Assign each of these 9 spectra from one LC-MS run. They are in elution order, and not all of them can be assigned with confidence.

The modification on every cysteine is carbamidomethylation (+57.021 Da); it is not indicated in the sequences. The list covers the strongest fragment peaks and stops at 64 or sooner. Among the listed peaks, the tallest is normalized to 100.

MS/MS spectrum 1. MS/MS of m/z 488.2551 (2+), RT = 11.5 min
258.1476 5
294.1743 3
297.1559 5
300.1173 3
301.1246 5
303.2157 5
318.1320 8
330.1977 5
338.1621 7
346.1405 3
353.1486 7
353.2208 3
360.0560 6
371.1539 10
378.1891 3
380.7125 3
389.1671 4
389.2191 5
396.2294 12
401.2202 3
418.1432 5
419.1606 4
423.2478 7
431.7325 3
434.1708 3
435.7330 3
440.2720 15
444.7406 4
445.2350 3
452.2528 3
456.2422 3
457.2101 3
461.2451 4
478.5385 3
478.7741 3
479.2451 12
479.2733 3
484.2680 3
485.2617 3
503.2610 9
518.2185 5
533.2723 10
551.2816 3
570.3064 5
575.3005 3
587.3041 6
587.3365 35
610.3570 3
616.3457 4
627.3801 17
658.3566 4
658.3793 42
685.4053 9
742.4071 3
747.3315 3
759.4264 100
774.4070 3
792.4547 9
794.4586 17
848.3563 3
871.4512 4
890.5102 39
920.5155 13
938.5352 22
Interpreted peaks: {"y5^2+": 294.1743, "b3-18": 300.1173, "b3": 318.1320, "b4-18": 371.1539, "b4": 389.1671, "y8-18^2+": 435.7330, "y8^2+": 444.7406, "precursor-18^2+": 479.2451, "y5": 587.3365, "y6": 658.3793, "y7-17": 742.4071, "y7": 759.4264, "y8-17": 871.4512}
Peptide call: SETAIDALR
Certainty: 90%
Molecular formula: C40H70N12O16; Precursor mass error: -7.8 ppm; Bonds covered: 4 of 8; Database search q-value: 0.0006; Source protein: DNA polymerase IV (dinB, Q9A5I1)

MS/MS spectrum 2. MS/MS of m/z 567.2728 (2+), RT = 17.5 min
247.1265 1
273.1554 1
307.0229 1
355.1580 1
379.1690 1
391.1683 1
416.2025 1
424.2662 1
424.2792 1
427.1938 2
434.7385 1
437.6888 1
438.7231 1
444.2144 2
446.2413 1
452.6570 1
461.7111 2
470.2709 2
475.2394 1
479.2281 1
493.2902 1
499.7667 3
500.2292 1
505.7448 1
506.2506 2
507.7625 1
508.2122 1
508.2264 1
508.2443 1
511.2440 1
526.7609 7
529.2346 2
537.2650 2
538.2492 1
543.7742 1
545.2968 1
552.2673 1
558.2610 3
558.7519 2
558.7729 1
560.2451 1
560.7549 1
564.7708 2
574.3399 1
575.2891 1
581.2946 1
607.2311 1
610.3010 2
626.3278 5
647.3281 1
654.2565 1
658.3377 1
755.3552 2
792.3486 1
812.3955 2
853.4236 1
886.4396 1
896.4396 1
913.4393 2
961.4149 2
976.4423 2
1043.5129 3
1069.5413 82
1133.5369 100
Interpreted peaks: {"y3": 379.1690, "b4": 424.2662, "y4-64": 444.2144, "b5-18": 493.2902, "y4": 508.2122, "precursor-18^2+": 558.2610, "precursor-17^2+": 558.7519, "b6": 626.3278, "b7": 755.3552, "b8": 812.3955, "precursor": 1133.5369}
Peptide call: RPGLSDEGM[+15.9949]R
Certainty: 90%
Molecular formula: C44H76N16O17S; Precursor mass error: +1.4 ppm; Bonds covered: 4 of 9; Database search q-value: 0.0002; Source protein: Glucose-6-phosphate 1-dehydrogenase (zwf, A0A0H3C940)

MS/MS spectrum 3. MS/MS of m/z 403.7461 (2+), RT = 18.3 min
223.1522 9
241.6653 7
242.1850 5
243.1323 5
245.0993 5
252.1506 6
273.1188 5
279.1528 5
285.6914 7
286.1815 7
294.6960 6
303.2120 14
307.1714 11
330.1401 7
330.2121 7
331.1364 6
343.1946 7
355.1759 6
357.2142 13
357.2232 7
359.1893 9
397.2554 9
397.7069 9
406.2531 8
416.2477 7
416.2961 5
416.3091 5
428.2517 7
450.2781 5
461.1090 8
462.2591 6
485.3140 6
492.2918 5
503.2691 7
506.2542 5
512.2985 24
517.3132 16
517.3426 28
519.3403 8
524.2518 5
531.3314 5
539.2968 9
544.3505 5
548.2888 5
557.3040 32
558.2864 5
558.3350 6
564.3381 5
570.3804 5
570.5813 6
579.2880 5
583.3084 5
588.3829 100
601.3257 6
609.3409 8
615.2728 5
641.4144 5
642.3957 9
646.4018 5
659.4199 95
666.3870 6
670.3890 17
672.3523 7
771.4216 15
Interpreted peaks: {"internal-LK": 242.1850, "y5-18^2+": 285.6914, "y5-17^2+": 286.1815, "y5^2+": 294.6960, "y2": 303.2120, "y6^2+": 330.2121, "internal-AATL": 357.2142, "y3": 416.2961, "y4": 517.3426, "y5": 588.3829, "y6-18": 641.4144, "y6-17": 642.3957, "y6": 659.4199}
Peptide call: FAATLKR
Certainty: 99%
Molecular formula: C37H63N11O9; Precursor mass error: -4.2 ppm; Bonds covered: 5 of 6; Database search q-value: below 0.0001; Source protein: Two-component response regulator protein (CCNA_01845, A0A0H3C8Y0)

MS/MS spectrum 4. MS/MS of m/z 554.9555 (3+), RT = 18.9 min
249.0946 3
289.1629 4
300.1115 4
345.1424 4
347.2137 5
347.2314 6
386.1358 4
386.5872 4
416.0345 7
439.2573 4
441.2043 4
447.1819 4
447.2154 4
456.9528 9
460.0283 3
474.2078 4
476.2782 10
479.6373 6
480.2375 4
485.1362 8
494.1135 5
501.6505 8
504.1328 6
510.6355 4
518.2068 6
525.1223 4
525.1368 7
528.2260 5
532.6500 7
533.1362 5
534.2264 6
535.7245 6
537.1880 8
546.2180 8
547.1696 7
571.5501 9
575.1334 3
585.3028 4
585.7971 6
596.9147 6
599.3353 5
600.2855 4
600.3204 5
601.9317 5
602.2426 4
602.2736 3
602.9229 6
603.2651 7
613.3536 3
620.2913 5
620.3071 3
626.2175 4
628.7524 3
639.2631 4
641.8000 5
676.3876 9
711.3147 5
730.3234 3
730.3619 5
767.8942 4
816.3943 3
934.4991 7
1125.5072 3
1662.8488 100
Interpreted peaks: {"y3": 347.2314, "b4": 474.2078, "y4": 476.2782, "b5": 602.2736, "y6": 676.3876, "b6": 730.3619, "precursor": 1662.8488}
Peptide call: MDRAQKQESIESLK
Certainty: 90%
Molecular formula: C68H119N21O25S; Precursor mass error: +2.4 ppm; Bonds covered: 6 of 13; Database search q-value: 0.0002; Source protein: Large ribosomal subunit protein uL10 (rplJ, B8GZW1)

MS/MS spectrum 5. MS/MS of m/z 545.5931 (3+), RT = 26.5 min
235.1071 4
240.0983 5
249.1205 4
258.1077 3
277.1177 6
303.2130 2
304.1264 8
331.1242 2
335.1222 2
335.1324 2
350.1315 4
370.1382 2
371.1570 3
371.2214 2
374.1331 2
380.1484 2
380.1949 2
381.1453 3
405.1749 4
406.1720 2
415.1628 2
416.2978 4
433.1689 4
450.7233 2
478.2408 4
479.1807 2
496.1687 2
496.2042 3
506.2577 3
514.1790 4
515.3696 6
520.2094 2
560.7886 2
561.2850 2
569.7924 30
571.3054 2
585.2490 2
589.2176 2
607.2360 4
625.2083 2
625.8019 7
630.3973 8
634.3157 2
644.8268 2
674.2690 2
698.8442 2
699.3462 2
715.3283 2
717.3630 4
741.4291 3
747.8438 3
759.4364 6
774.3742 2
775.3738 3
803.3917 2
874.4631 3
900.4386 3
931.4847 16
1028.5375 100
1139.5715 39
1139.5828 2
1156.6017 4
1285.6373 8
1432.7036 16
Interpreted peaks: {"internal-EQ-18": 240.0983, "internal-EQ": 258.1077, "internal-FE": 277.1177, "y2": 303.2130, "b3": 350.1315, "y6-18^2+": 371.2214, "internal-FEQ": 405.1749, "y3": 416.2978, "y12^3+": 478.2408, "b4": 479.1807, "y9-17^2+": 506.2577, "internal-PGDED": 514.1790, "y4": 515.3696, "y10-18^2+": 569.7924, "b5-18": 589.2176, "b5": 607.2360, "y5": 630.3973, "y11-18^2+": 634.3157, "y6-18": 741.4291, "y6": 759.4364, "y13^2+": 774.3742, "y7": 874.4631, "y8": 931.4847, "y9": 1028.5375, "y10-17": 1139.5715, "y10": 1156.6017, "y11": 1285.6373, "y12": 1432.7036}
Peptide call: SDFEQPGDEDVLRK
Certainty: 99%
Molecular formula: C69H107N19O27; Precursor mass error: -0.6 ppm; Bonds covered: 12 of 13; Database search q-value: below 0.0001; Source protein: DUF1476 domain-containing protein (CCNA_02575, A0A0H3CAW0)

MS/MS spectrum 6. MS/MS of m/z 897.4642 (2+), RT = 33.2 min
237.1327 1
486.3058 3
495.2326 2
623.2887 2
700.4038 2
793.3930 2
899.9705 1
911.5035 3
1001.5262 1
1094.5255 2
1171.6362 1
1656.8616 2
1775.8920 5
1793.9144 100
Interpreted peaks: {"b2": 237.1327, "y4": 486.3058, "b5": 495.2326, "b7": 623.2887, "y6": 700.4038, "b9": 793.3930, "y9": 1001.5262, "b12": 1094.5255, "y11": 1171.6362, "y17": 1656.8616, "precursor": 1793.9144}
Peptide call: HVGSNGAGLSVDVDTIPR
Certainty: 90%
Molecular formula: C75H124N24O27; Precursor mass error: +3.9 ppm; Bonds covered: 7 of 17; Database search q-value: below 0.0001; Source protein: TonB-dependent outer membrane receptor ChvT (chvT, A0A0H3CCA6)

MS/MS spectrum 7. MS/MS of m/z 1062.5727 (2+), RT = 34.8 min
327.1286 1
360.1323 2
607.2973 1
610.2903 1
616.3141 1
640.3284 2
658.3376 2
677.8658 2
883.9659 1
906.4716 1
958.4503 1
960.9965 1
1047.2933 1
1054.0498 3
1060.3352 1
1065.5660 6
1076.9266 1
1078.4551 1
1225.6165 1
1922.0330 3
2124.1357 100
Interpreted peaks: {"b6-18": 640.3284, "b6": 658.3376, "b17^2+": 960.9965, "precursor-17^2+": 1054.0498, "y11": 1225.6165, "precursor": 2124.1357}
Peptide call: SLINTEIKPFTAQAYKDGK
Certainty: 60%

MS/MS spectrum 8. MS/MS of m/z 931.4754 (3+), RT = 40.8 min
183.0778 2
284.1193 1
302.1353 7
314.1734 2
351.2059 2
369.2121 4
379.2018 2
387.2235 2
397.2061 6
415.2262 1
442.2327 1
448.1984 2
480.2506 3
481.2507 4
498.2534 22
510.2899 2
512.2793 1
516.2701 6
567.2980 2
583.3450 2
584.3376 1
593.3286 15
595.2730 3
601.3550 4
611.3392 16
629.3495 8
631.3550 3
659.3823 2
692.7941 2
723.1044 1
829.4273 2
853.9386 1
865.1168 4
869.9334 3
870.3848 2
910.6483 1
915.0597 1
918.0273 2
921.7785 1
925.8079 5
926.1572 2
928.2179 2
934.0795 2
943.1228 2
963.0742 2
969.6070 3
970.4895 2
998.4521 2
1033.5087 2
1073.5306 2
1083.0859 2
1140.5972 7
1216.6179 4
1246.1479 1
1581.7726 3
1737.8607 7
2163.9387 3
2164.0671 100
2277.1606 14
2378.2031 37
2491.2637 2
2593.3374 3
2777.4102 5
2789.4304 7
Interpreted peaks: {"b2-18": 183.0778, "b3-18": 284.1193, "b3": 302.1353, "a4": 387.2235, "b4-18": 397.2061, "b4": 415.2262, "y4": 448.1984, "b5-18": 498.2534, "b5": 516.2701, "y5": 595.2730, "a6": 601.3550, "b6-18": 611.3392, "b6": 629.3495, "b17-17^2+": 853.9386, "y8": 870.3848, "precursor-17^3+": 925.8079, "y9": 998.4521, "y21-18^2+": 1073.5306, "y24^2+": 1246.1479, "y16": 1581.7726, "y17": 1737.8607, "y21": 2164.0671, "y22": 2277.1606, "y23": 2378.2031, "y24": 2491.2637}
Peptide call: EATITLPETVRPALGSSAQAFGFEGDK
Certainty: 90%
Molecular formula: C123H194N32O42; Precursor mass error: +0.5 ppm; Bonds covered: 10 of 26; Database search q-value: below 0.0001; Source protein: Periplasmic multidrug efflux lipoprotein (CCNA_01865, A0A0H3C8Z7)

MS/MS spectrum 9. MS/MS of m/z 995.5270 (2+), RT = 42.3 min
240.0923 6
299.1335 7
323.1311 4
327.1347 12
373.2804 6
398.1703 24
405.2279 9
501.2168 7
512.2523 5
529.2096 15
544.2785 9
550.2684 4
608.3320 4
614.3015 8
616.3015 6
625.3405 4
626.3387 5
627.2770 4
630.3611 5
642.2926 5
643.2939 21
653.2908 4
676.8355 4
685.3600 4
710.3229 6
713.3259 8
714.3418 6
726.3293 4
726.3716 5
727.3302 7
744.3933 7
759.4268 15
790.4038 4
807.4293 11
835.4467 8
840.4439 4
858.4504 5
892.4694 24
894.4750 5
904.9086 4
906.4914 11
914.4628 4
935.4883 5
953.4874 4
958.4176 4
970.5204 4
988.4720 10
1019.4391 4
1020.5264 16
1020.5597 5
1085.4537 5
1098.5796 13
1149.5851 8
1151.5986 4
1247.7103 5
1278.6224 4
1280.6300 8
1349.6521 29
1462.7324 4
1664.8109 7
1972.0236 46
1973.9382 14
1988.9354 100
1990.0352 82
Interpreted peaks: {"y3": 405.2279, "b7-17": 727.3302, "y7": 835.4467, "y16-18^2+": 858.4504, "y8": 892.4694, "b9-17": 953.4874, "b9": 970.5204, "y9": 1020.5264, "b10": 1098.5796, "precursor": 1990.0352}
Peptide call: QQTVDATLIQGPYGLMVR
Certainty: 90%
Molecular formula: C87H144N24O27S; Precursor mass error: +2.1 ppm; Bonds covered: 4 of 17; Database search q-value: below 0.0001; Source protein: DUF4139 domain-containing protein (CCNA_01089, A0A0H3C7A5)
Apparently also in the isolation window: YYAMLAEDQFGEAEILK/2 at m/z 995.98, with b2 327.1347, y3 373.2804, b3 398.1703, b4 529.2096, b5 642.2926, y7 759.4268, y8 906.4914, b9 1085.4537, y11 1278.6224, y12 1349.6521, y13 1462.7324, y15 1664.8109

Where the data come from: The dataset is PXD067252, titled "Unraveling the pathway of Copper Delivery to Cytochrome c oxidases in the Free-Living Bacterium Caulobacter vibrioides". Derived from Caulobacter vibrioides NA1000. Conditions of this sample: strain: NA1000; material: whole cells. For digestion, trypsin was used. MS used: timsTOF Pro.